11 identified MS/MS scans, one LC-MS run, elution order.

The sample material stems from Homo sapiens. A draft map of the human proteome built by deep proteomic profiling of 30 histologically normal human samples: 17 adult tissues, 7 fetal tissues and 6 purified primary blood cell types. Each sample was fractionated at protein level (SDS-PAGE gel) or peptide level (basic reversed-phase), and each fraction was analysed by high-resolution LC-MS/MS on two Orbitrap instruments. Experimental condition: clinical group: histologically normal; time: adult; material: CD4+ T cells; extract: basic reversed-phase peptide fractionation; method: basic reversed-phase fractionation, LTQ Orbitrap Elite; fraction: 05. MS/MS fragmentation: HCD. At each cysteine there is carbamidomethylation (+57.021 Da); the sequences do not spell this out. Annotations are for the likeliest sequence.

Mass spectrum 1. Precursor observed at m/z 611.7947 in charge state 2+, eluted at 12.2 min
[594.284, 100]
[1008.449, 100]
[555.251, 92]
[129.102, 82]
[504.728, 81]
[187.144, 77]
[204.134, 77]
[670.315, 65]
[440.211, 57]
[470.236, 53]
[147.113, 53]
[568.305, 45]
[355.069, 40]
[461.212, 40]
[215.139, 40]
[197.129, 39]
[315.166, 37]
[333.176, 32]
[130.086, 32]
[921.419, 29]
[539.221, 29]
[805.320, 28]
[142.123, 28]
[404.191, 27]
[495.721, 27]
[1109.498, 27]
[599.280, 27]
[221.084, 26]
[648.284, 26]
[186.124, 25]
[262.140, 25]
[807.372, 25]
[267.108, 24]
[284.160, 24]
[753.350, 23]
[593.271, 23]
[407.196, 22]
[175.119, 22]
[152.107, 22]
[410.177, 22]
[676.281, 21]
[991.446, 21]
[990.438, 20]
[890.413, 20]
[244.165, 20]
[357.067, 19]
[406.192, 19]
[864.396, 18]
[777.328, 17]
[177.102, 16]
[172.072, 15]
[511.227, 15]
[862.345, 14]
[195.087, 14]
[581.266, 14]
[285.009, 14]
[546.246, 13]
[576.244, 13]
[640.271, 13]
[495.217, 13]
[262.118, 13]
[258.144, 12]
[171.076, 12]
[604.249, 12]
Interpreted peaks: 147.113 y1 +K, 204.134 y2 +G, 333.176 y3 +E, 470.236 y4 +H, 599.280 y5 +E, 670.315 y6 +A, 807.372 y7 +H, 404.191 y7(2+), 864.396 y8 +G, 921.419 y9 +G, 461.212 y9(2+), 1008.449 y10 +S, 504.728 y10(2+), 1109.498 y11 +T, 555.251 y11(2+), 215.139 b2 +LT, 753.350 b8, 890.413 b9 +H, 129.102 y1-H2O, 130.086 y1-NH3, 186.124 y2-H2O, 315.166 y3-H2O, 581.266 y5-H2O, 990.438 y10-H2O, 495.721 y10-H2O(2+), 546.246 y11-H2O(2+), 197.129 b2-H2O, 284.160 b3-H2O, 187.144 a2, 195.087 internal-GH, 267.108 internal-EH, 991.446 y10-H2O 13C
Assignment: LTSGGHAEHEGK [99%]
Formula: C50H79N17O19
Mass error: +0.8 ppm

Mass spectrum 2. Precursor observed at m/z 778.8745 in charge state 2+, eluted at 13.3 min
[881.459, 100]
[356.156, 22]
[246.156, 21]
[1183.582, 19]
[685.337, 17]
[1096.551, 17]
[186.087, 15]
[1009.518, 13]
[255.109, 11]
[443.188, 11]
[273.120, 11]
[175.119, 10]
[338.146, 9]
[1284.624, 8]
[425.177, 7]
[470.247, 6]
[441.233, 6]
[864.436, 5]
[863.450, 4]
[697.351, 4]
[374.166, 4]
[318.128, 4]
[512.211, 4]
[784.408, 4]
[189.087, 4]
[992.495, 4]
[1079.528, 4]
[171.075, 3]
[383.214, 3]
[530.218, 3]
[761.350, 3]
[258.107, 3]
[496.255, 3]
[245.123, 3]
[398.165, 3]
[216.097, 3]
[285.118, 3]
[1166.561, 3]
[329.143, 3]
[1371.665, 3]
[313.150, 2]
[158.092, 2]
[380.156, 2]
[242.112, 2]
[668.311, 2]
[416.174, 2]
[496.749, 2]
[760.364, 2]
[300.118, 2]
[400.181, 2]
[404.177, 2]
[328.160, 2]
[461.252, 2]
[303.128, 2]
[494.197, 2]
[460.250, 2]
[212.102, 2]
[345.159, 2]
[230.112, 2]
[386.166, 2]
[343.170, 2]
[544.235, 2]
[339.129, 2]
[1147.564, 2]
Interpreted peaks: 175.119 y1 +R, 246.156 y2 +A, 383.214 y3 +H, 470.247 y4 +S, 685.337 y6 +SQ, 784.408 y7 +V, 881.459 y8 +P, 441.233 y8(2+), 1009.518 y9 +Q, 1096.551 y10 +S, 1183.582 y11 +S, 1284.624 y12 +T, 1371.665 y13 +S, 186.087 b2 +(+43.01)-AA, 273.120 b3 +S, 374.166 b4 +T, 668.311 y6-NH3, 863.450 y8-H2O, 864.436 y8-NH3, 992.495 y9-NH3, 496.255 y9-H2O(2+), 496.749 y9-NH3(2+), 1079.528 y10-NH3, 1166.561 y11-NH3, 255.109 b3-H2O, 356.156 b4-H2O, 443.188 b5-H2O, 530.218 b6-H2O, 158.092 a2, 245.123 a3, 171.075 internal-ST-H2O, 189.087 internal-ST, 216.097 internal-SQ, 285.118 internal-SSQ-H2O, 303.128 internal-SSQ, 313.150 internal-SQP, 400.181 internal-SSQP, 404.177 internal-TSSQ
Assignment: (+43.01)-AASTSSQPVSQSHAR [99%]
Formula: C61H101N23O25
Mass error: +0.4 ppm

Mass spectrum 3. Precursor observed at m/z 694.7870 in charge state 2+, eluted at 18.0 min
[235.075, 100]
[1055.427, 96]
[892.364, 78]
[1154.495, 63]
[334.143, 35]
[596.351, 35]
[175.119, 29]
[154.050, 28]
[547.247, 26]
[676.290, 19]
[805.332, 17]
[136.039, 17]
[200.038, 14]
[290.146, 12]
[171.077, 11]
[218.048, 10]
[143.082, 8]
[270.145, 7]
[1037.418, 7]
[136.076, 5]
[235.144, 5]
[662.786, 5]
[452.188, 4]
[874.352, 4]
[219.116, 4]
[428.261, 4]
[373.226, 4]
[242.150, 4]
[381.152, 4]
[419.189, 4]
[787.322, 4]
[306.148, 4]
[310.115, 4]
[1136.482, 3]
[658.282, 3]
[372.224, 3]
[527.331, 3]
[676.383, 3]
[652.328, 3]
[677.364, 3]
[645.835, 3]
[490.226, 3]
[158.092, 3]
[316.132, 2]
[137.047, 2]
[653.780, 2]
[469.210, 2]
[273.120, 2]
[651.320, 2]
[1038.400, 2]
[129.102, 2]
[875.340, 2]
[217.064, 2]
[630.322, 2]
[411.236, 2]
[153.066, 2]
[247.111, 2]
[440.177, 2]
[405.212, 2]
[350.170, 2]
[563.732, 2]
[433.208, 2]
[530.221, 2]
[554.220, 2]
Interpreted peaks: 175.119 y1 +R, 290.146 y2 +D, 419.189 y3 +E, 490.226 y4 +A, 547.247 y5 +G, 676.290 y6 +E, 805.332 y7 +E, 892.364 y8 +S, 1055.427 y9 +Y, 1154.495 y10 +V, 235.075 b2 +SM(+15.99), 334.143 b3 +V, 158.092 y1-NH3, 273.120 y2-NH3, 530.221 y5-NH3, 658.282 y6-H2O, 787.322 y7-H2O, 874.352 y8-H2O, 875.340 y8-NH3, 1037.418 y9-H2O, 1038.400 y9-NH3, 1136.482 y10-H2O, 171.077 b2-CH4SO, 217.064 b2-H2O, 270.145 b3-CH4SO, 316.132 b3-H2O, 433.208 b4-CH4SO, 306.148 a3, 662.786 precursor-CH4SO(2+), 219.116 internal-M(+15.99)V-CO, 247.111 internal-M(+15.99)V, 350.170 internal-VYS, 136.076 imm Y
Assignment: SM(+15.99)VYSEEGAEDR [99%]
Formula: C55H85N15O25S
Mass error: +2.4 ppm

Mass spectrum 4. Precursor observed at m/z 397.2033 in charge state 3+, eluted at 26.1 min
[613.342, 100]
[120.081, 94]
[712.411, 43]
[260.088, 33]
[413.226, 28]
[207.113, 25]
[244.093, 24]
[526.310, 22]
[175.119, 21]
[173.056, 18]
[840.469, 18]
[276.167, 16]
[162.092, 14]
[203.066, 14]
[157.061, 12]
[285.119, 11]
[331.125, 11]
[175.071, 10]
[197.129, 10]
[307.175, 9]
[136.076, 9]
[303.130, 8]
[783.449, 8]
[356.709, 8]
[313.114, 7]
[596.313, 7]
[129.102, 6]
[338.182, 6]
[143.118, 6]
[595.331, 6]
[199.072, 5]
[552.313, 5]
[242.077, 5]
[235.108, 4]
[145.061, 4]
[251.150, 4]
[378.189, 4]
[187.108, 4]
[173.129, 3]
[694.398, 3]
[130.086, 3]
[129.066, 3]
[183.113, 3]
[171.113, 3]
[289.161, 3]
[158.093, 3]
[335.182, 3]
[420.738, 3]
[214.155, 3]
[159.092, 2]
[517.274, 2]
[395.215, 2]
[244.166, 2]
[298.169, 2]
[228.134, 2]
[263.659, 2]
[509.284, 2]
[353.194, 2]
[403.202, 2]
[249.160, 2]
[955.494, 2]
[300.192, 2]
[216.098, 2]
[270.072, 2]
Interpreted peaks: 175.119 y1 +R, 276.167 y2 +T, 413.226 y3 +H, 526.310 y4 +L, 263.659 y4(2+), 613.342 y5 +S, 307.175 y5(2+), 712.411 y6 +V, 356.709 y6(2+), 783.449 y7 +A, 840.469 y8 +G, 420.738 y8(2+), 955.494 y9 +D, 235.108 b2 +FS, 158.093 y1-NH3, 395.215 y3-H2O, 509.284 y4-NH3, 595.331 y5-H2O, 596.313 y5-NH3, 298.169 y5-H2O(2+), 694.398 y6-H2O, 129.066 internal-GA, 143.118 internal-AV-CO, 145.061 internal-DG-CO, 171.113 internal-AV, 173.056 internal-DG, 175.071 internal-SD-CO, 187.108 internal-VS, 203.066 internal-SD, 228.134 internal-GAV, 242.077 internal-SDG-H2O, 244.093 internal-DGA, 251.150 internal-LH, 260.088 internal-SDG, 300.192 internal-VSL, 331.125 internal-SDGA, 338.182 internal-SLH, 120.081 imm F
Assignment: FSDGAVSLHTR [99%]
Formula: C51H80N16O17
Mass error: -0.6 ppm

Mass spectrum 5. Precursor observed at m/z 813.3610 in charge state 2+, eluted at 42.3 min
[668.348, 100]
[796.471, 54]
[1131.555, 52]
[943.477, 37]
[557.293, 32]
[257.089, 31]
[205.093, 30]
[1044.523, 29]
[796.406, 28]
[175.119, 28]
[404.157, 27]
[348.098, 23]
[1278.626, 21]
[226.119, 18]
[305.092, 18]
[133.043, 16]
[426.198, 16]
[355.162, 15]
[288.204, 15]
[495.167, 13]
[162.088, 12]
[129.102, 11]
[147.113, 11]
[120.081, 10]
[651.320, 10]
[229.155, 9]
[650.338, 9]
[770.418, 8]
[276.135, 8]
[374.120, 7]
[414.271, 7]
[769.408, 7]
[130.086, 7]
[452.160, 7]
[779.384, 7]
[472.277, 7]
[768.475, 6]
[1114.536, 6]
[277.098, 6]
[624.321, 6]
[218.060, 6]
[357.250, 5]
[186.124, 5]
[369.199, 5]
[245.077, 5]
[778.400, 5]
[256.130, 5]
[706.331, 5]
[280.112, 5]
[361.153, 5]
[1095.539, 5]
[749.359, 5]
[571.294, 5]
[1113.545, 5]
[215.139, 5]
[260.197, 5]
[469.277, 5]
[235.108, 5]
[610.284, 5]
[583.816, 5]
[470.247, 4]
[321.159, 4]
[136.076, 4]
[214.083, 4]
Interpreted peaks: 175.119 y1 +R, 369.199 y3 +GH, 470.247 y4 +T, 571.294 y5 +T, 668.348 y6 +P, 796.406 y7 +Q, 943.477 y8 +F, 1044.523 y9 +T, 1131.555 y10 +S, 1278.626 y11 +F, 348.098 b3 +(+43.01)-SGC, 495.167 b4 +F, 650.338 y6-H2O, 651.320 y6-NH3, 778.400 y7-H2O, 779.384 y7-NH3, 1113.545 y10-H2O, 1114.536 y10-NH3, 218.060 internal-GC, 226.119 internal-QP, 235.108 internal-FS, 276.135 internal-FQ, 452.160 internal-GCFS, 120.081 imm F, 133.043 imm C(cam)
Assignment: (+43.01)-SGCFSTFQPTTGHR [99%]
Formula: C68H100N22O23S
Mass error: +1.4 ppm

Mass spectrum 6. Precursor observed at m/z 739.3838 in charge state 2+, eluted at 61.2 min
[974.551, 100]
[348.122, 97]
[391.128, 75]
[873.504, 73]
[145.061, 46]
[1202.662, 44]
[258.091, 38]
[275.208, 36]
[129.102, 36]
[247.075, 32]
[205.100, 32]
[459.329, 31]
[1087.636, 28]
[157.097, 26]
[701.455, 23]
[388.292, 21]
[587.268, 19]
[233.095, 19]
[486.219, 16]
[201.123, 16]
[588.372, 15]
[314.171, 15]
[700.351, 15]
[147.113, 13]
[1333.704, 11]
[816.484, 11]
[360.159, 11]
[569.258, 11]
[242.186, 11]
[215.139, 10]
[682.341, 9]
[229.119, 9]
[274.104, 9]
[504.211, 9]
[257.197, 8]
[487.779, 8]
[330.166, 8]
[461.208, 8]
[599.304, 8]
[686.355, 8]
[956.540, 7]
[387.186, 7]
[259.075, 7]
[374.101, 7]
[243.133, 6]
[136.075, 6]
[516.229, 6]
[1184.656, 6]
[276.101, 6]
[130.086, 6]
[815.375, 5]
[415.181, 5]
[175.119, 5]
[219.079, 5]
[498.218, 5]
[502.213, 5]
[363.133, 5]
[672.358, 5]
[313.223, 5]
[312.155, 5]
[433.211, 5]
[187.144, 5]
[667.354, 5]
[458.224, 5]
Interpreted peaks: 147.113 y1 +K, 275.208 y2 +K, 388.292 y3 +L, 459.329 y4 +A, 588.372 y5 +E, 701.455 y6 +L, 816.484 y7 +D, 873.504 y8 +G, 974.551 y9 +T, 487.779 y9(2+), 1087.636 y10 +L, 1202.662 y11 +D, 1333.704 y12 +M, 667.354 y12(2+), 145.061 b1 +(+43.01)-T, 276.101 b2 +M, 391.128 b3 +D, 504.211 b4 +L, 129.102 y1-H2O, 130.086 y1-NH3, 257.197 y2-H2O, 956.540 y9-H2O, 1184.656 y11-H2O, 258.091 b2-H2O, 363.133 a3, 187.144 internal-LT-CO, 201.123 internal-DL-CO, 215.139 internal-LT, 219.079 internal-MD-CO, 229.119 internal-DL, 242.186 internal-LK, 243.133 internal-LE, 247.075 internal-MD, 274.104 internal-TGD, 312.155 internal-DLT-H2O, 313.223 internal-ALK, 314.171 internal-LEA, 330.166 internal-DLT, 360.159 internal-MDL, 387.186 internal-DLTG, 415.181 internal-GDLE, 461.208 internal-MDLT
Assignment: (+43.01)-TMDLTGDLEALKK [99%]
Formula: C62H108N16O23S
Mass error: +2.5 ppm

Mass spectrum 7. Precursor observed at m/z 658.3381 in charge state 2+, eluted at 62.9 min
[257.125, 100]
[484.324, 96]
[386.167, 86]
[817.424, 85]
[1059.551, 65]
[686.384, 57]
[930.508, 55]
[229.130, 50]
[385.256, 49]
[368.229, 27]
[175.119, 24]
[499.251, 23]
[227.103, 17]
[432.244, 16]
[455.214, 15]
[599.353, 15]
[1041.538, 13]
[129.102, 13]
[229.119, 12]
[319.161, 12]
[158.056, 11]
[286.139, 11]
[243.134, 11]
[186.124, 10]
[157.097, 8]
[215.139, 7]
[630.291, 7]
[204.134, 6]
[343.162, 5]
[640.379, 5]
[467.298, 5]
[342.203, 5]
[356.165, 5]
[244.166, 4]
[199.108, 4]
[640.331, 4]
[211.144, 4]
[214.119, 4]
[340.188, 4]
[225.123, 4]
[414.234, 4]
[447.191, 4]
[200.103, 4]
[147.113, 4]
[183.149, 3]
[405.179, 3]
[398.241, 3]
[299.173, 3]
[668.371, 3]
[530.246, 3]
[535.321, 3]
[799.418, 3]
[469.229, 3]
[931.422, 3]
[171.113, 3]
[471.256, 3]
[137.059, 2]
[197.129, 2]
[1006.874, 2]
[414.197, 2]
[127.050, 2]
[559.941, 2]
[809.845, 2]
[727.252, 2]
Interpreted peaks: 175.119 y1 +R, 385.256 y3 +PI, 484.324 y4 +V, 599.353 y5 +D, 686.384 y6 +S, 817.424 y7 +M, 930.508 y8 +L, 1059.551 y9 +E, 158.056 b2 +(+43.01)-GG, 257.125 b3 +V, 386.167 b4 +E, 499.251 b5 +L, 630.291 b6 +M, 931.422 b9 +SDV, 368.229 y3-NH3, 467.298 y4-NH3, 668.371 y6-H2O, 799.418 y7-H2O, 1041.538 y9-H2O, 229.130 a3, 471.256 a5, 129.102 internal-GV-CO, 157.097 internal-GV, 183.149 internal-PI-CO, 197.129 internal-VP, 211.144 internal-PI, 215.139 internal-EL-CO, 225.123 internal-EL-H2O, 229.119 internal-VE, 243.134 internal-EL, 286.139 internal-GVE, 342.203 internal-VEL, 447.191 internal-LMSD
Assignment: (+43.01)-GGVELMSDVPIR [99%]
Formula: C55H94N16O19S
Mass error: +1.1 ppm

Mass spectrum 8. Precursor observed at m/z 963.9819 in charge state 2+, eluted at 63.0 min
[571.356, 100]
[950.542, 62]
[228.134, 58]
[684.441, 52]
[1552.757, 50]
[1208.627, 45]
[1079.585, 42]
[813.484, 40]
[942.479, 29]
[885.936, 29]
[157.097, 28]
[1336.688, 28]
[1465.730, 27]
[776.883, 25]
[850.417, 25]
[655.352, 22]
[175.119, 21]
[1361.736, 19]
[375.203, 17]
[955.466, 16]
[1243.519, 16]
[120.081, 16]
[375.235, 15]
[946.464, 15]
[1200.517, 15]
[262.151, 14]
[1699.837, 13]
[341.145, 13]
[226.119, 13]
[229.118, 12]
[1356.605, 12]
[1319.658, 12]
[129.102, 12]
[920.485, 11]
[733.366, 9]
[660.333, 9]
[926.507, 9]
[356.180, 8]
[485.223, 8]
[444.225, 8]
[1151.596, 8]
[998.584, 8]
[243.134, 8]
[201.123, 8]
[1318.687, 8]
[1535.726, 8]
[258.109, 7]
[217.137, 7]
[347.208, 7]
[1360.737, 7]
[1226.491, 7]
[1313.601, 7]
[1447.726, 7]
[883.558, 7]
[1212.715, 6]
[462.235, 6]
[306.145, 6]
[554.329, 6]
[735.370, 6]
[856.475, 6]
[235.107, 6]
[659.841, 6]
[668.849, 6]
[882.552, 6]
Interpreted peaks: 175.119 y1 +R, 262.151 y2 +S, 375.235 y3 +L, 571.356 y5 +PV, 684.441 y6 +L, 813.484 y7 +E, 950.542 y8 +H, 1079.585 y9 +E, 1208.627 y10 +E, 1336.688 y11 +Q, 668.849 y11(2+), 1465.730 y12 +E, 733.366 y12(2+), 776.883 y13(2+) +S, 1699.837 y14 +F, 850.417 y14(2+), 885.936 y15(2+) +A, 157.097 b1 +(+43.01)-L, 228.134 b2 +A, 375.203 b3 +F, 462.235 b4 +S, 1243.519 b10, 1356.605 b11 +L, 554.329 y5-NH3, 1318.687 y11-H2O, 1319.658 y11-NH3, 659.841 y11-H2O(2+), 660.333 y11-NH3(2+), 1447.726 y12-H2O, 444.225 b4-H2O, 1226.491 b10-NH3, 129.102 a1, 347.208 a3, 955.466 precursor-NH3(2+), 201.123 internal-LS, 235.107 internal-FS, 243.134 internal-EL, 258.109 internal-EQ, 306.145 internal-AFS, 120.081 imm F
Assignment: (+43.01)-LAFSEQEEHELPVLSR [99%]
Formula: C84H131N23O29
Mass error: +0.5 ppm

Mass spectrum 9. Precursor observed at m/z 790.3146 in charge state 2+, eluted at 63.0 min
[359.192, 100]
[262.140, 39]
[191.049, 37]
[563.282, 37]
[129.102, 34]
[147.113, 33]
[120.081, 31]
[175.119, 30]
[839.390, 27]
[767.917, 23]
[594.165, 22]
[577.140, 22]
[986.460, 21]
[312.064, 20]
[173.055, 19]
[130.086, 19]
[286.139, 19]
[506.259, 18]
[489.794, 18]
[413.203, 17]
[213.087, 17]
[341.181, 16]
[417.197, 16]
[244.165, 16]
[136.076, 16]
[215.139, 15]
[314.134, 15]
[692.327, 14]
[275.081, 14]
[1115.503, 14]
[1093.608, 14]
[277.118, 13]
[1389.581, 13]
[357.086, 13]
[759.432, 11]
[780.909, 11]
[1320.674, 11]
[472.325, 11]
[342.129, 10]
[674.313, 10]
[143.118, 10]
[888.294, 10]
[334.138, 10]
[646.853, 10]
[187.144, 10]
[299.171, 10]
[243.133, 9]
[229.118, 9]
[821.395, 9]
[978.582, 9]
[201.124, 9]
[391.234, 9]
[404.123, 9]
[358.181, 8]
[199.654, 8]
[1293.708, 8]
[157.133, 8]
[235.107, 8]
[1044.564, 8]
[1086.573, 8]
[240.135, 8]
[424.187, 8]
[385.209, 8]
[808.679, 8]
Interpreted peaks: 147.113 y1 +K, 262.140 y2 +D, 359.192 y3 +P, 506.259 y4 +F, 563.282 y5 +G, 692.327 y6 +E, 839.390 y7 +F, 986.460 y8 +F, 1115.503 y9 +E, 1389.581 y11 +CN, 191.049 b1 +(+43.01)-M(+15.99), 594.165 b4 +CNE, 888.294 b6 +FF, 129.102 y1-H2O, 130.086 y1-NH3, 341.181 y3-H2O, 674.313 y6-H2O, 577.140 b4-NH3, 213.087 internal-PD, 275.081 internal-CN, 277.118 internal-EF, 334.138 internal-FEG, 404.123 internal-CNE, 424.187 internal-EFF, 120.081 imm F
Assignment: (+43.01)-M(+15.99)CNEFFEGFPDK [99%]
Formula: C69H94N16O23S2
Mass error: +1.7 ppm

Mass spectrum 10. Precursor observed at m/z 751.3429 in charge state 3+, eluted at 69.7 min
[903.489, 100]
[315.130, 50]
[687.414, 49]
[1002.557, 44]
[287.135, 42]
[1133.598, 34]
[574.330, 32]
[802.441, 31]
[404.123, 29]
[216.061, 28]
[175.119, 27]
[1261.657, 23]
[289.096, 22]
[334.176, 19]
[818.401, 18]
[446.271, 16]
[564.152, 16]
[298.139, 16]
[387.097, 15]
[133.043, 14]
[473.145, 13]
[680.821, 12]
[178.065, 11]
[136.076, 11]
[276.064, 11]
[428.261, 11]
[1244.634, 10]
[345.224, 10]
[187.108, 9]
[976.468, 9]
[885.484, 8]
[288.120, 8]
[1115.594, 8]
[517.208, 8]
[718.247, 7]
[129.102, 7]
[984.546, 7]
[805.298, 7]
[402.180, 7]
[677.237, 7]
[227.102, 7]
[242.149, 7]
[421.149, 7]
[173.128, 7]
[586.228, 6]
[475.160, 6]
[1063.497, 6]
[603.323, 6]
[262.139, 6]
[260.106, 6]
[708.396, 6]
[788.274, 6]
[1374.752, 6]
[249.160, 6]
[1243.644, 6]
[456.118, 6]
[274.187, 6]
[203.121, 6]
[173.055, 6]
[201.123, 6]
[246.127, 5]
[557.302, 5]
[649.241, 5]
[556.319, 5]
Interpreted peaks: 175.119 y1 +R, 274.187 y2 +V, 345.224 y3 +A, 446.271 y4 +T, 574.330 y5 +Q, 687.414 y6 +I, 802.441 y7 +D, 903.489 y8 +T, 1002.557 y9 +V, 1133.598 y10 +M, 1261.657 y11 +Q, 1374.752 y12 +I, 216.061 b2 +(+43.01)-GD, 315.130 b3 +V, 475.160 b4 +C, 718.247 b6 +QD, 428.261 y4-H2O, 556.319 y5-H2O, 557.302 y5-NH3, 885.484 y8-H2O, 984.546 y9-H2O, 1115.594 y10-H2O, 1243.644 y11-H2O, 1244.634 y11-NH3, 287.135 a3, 173.128 internal-VT-CO, 201.123 internal-VT, 242.149 internal-IQ, 260.106 internal-VC, 276.064 internal-DC, 289.096 internal-CQ, 402.180 internal-CIQ, 404.123 internal-CQD, 517.208 internal-QDCI, 564.152 internal-CQDC, 133.043 imm C(cam)
Assignment: (+43.01)-GDVCQDCIQMVTDIQTAVR [99%]
Formula: C89H150N28O34S3
Mass error: +1.7 ppm

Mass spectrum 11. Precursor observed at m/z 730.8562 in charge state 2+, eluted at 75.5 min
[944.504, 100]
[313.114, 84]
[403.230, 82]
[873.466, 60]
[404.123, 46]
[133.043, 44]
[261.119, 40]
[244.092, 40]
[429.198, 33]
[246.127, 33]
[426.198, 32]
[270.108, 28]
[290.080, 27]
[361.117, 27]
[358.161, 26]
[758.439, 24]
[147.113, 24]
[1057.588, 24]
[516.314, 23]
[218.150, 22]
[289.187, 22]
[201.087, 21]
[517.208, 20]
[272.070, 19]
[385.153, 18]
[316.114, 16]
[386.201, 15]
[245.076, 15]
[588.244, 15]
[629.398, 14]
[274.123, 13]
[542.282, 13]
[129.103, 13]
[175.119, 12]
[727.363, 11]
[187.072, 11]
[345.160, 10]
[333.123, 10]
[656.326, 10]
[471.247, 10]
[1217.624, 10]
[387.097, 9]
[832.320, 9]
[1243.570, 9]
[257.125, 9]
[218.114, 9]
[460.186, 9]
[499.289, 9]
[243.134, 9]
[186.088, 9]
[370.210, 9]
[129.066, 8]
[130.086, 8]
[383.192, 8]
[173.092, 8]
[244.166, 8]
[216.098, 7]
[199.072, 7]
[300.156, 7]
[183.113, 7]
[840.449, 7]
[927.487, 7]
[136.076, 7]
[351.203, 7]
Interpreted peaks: 147.113 y1 +K, 218.150 y2 +A, 289.187 y3 +A, 403.230 y4 +N, 516.314 y5 +I, 629.398 y6 +L, 758.439 y7 +E, 873.466 y8 +D, 944.504 y9 +A, 1057.588 y10 +L, 1217.624 y11 +C, 244.092 b2 +(+43.01)-AE, 404.123 b3 +C, 517.208 b4 +L, 588.244 b5 +A, 832.320 b7 +DE, 1243.570 b11, 129.103 y1-H2O, 130.086 y1-NH3, 386.201 y4-NH3, 499.289 y5-NH3, 216.098 a2, 186.088 internal-NA, 187.072 internal-AD, 243.134 internal-EL, 245.076 internal-DE, 246.127 internal-CL-CO, 257.125 internal-NAA, 272.070 internal-EC-H2O, 274.123 internal-CL, 290.080 internal-EC, 300.156 internal-LAD, 316.114 internal-ADE, 345.160 internal-CLA, 358.161 internal-DEL, 370.210 internal-INAA, 429.198 internal-LADE, 460.186 internal-CLAD, 471.247 internal-DELI, 133.043 imm C(cam)
Assignment: (+43.01)-AECLADELINAAK [99%]
Formula: C60H101N17O23S
Mass error: +0.1 ppm